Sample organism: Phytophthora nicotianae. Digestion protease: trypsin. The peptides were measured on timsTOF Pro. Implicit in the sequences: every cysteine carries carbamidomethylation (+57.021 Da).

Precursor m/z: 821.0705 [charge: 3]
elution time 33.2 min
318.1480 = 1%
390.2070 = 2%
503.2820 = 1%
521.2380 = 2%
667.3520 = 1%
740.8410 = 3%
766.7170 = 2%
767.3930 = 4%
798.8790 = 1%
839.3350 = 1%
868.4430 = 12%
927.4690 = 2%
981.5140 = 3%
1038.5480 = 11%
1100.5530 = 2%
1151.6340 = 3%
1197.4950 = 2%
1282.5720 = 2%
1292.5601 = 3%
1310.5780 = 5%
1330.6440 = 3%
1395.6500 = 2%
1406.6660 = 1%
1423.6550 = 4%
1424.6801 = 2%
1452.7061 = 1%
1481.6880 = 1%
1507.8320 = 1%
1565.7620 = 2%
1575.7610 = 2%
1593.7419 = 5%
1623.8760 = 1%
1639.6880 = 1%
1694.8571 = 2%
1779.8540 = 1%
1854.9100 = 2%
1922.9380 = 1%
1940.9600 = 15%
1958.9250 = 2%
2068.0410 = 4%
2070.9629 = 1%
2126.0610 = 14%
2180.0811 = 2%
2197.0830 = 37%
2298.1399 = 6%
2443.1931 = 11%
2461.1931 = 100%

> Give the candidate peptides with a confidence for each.
YTAGQSCADDKLLGITTYLADGK
Confidence in the match: 99%

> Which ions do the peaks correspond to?
318.1480 is b3-H2O, 503.2820 is y5, 521.2380 is b5, 740.8410 is b14++, 766.7170 is y22+++, 767.3930 is y7, 839.3350 is b8, 868.4430 is y8, 927.4690 is y17++, 981.5140 is y9, 1038.5480 is y10, 1151.6340 is y11, 1197.4950 is b11, 1282.5720 is a12, 1292.5601 is b12-H2O, 1310.5780 is b12, 1395.6500 is a13, 1423.6550 is b13, 1507.8320 is y14, 1565.7620 is a15, 1575.7610 is b15-H2O, 1593.7419 is b15, 1922.9380 is y18-H2O, 1940.9600 is y18, 1958.9250 is b18, 2126.0610 is y20, 2180.0811 is y21-NH3, 2197.0830 is y21, 2298.1399 is y22, 2461.1931 is prec